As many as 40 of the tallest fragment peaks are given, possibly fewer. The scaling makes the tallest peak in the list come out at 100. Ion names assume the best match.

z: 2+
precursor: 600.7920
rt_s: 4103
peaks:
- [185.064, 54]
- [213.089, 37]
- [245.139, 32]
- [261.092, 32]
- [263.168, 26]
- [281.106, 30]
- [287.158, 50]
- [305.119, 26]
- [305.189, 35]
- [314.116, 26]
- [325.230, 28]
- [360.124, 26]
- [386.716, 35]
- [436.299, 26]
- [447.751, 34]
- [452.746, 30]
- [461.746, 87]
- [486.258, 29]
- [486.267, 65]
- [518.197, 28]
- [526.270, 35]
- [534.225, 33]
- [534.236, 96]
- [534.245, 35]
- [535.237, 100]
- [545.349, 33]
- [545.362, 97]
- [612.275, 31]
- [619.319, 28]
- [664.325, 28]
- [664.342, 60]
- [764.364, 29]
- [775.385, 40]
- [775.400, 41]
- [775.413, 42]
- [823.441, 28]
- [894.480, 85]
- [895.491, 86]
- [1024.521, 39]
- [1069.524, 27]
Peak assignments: 823.441: y6, 534.236: b4, 775.413: b6 +IK, 461.746: b7(2+) +F, 526.270: b8(2+) +E, 261.092: y2-18, 360.124: b3-18, 452.746: b7-18(2+), 545.362: int(FRIK)
Potential peptides:
1. DDFRIKFEM | very high
Molecular formula: C54H81N13O16S | Calculated monoisotopic mass: 1199.5645 Da | Precursor mass error: +4.1 ppm | Share of listed intensity explained: 27% | Bond coverage: 5 of 8 | Observed mass: 1199.569 Da | Residues whose order the peaks leave open: D1-F3, I5-K6

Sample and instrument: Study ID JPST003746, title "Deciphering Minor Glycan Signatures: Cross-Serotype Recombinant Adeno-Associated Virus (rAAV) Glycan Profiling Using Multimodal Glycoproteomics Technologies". Experimental condition: organism: adeno-associated virus (recombinant vector); strain: AAV serotype 5; material: purified recombinant AAV vector preparation. Peptides were generated by digestion with Asp-N. Data were collected on timsTOF fleX MALDI-2.